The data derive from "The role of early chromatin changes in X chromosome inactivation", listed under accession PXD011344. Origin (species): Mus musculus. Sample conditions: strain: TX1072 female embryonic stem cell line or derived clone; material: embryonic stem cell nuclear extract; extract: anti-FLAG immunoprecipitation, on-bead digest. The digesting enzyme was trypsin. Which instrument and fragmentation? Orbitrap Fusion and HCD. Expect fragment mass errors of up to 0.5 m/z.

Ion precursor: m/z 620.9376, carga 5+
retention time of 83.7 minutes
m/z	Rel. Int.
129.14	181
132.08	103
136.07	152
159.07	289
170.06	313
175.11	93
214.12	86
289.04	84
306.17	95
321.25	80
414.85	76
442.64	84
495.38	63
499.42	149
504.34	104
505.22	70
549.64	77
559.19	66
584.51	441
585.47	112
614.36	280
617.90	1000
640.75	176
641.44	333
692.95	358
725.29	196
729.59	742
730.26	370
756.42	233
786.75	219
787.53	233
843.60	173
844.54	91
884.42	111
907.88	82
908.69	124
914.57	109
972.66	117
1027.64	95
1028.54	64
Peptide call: WFNRLQAIEKELYELGLLKDHSLER (confidence 99%)
Modifications: none
Calculated mass: 3099.6506 Da
Precursor error: +0.3 ppm
Share of listed intensity explained: 31%
Bonds covered: 9 of 24
Explained peaks:
mz,ion
136.07,immonium Y
159.07,immonium W
175.11,y1
306.17,a2
321.25,y5²⁺
499.42,y8²⁺
504.34,y4
584.51,y10²⁺
641.44,y5
756.42,y6
843.60,y14²⁺
884.42,y7
907.88,y15²⁺
1027.64,y17-H2O²⁺